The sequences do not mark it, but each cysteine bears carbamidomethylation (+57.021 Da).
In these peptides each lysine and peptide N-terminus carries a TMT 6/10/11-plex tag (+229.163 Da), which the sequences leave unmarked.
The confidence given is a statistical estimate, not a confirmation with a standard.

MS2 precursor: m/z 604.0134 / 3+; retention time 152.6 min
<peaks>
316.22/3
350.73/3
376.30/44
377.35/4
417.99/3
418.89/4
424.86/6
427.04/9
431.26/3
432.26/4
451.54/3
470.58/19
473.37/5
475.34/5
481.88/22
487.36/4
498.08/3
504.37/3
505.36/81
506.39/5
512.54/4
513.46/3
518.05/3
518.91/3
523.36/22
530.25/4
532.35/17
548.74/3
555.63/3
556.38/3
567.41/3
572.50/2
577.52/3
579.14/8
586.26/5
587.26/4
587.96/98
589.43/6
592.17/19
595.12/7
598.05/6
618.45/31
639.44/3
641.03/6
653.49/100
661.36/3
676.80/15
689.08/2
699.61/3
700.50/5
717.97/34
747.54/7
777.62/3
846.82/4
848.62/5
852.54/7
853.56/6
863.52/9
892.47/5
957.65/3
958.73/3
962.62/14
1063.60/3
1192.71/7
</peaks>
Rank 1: EVELYVTEIEK
Match probability: 99%
Close rivals: none
Modified residues: only the fixed ones
Elemental formula: C77[13C]8H138N14[15N]2O26
Calculated mass: 1809.0177 Da
Matched intensity: 73%
Bond coverage: 8 of 10
Identified fragments:
376.30: y1
505.36: y2
618.45: y3
747.54: y4
848.62: y5
424.86: y5^2
676.80: y9^2
700.50: b4
863.52: b5
432.26: b5^2
962.62: b6
481.88: b6^2
1063.60: b7
532.35: b7^2
1192.71: b8
653.49: b9^2
717.97: b10^2
487.36: y2-H2O
523.36: b7-H2O^2
587.96: b8-H2O^2
377.35: y1 13C
506.39: y2 13C

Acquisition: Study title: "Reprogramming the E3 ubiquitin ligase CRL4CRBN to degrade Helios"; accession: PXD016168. Sample source (organism): Homo sapiens. Sample conditions: run type: fraction series; strain: Jurkat; material: cells; health: T-cell acute lymphoblastic leukemia cell line; time: 4 hours; tmt channels: vehicle (DMSO) x3, ALV1 1 µM, ALV2 1 µM; fraction: 17. The proteins were cleaved with trypsin. Acquired on Orbitrap Fusion Lumos with CID. Fragments were measured at unit resolution, so match them within 0.5 m/z.